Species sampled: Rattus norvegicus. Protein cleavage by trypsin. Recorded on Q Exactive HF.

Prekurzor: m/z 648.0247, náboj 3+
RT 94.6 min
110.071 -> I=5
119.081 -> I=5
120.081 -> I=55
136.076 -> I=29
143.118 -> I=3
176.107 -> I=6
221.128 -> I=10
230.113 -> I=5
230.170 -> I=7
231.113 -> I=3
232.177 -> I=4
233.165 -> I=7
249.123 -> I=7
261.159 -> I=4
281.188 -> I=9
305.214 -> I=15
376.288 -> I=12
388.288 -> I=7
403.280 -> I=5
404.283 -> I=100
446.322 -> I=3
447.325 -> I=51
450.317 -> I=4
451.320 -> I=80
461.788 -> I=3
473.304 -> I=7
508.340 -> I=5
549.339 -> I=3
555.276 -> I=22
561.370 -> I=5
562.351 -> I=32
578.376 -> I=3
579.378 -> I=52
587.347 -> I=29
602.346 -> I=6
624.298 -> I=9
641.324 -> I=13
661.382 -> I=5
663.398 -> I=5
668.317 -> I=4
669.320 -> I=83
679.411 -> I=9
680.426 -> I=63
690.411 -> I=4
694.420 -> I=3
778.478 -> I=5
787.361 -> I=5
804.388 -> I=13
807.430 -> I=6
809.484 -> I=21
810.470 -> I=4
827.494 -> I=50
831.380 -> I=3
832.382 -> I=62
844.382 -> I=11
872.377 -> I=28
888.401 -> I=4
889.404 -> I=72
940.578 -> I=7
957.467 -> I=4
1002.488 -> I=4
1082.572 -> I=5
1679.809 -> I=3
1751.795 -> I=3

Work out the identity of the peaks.
120.081 -> immonium F; 136.076 -> immonium Y; 221.128 -> internal FT-CO; 230.113 -> internal TQ; 231.113 -> internal FT-H2O; 233.165 -> internal IF-CO; 249.123 -> internal FT; 261.159 -> internal IF; 305.214 -> tag ion; 376.288 -> a1; 404.283 -> b1; 451.320 -> y1; 461.788 -> y5-H2O^2+; 555.276 -> b2; 561.370 -> y2-H2O; 562.351 -> y2-NH3; 579.378 -> y2; 641.324 -> a3; 663.398 -> y3-NH3; 669.320 -> b3; 680.426 -> y3; 804.388 -> a4; 809.484 -> y4-H2O; 810.470 -> y4-NH3; 827.494 -> y4; 832.382 -> b4; 872.377 -> b5-NH3; 889.404 -> b5; 940.578 -> y5; 1002.488 -> b6

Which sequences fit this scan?
(tmtpro)-VC(triox)NYGLIFTQK(tmtpro)
Assignment confidence: 0.90
Alternative assignments: none

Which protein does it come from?
Non-selective voltage-gated ion channel VDAC3 (Vdac3, Q9R1Z0), residues 64 to 74.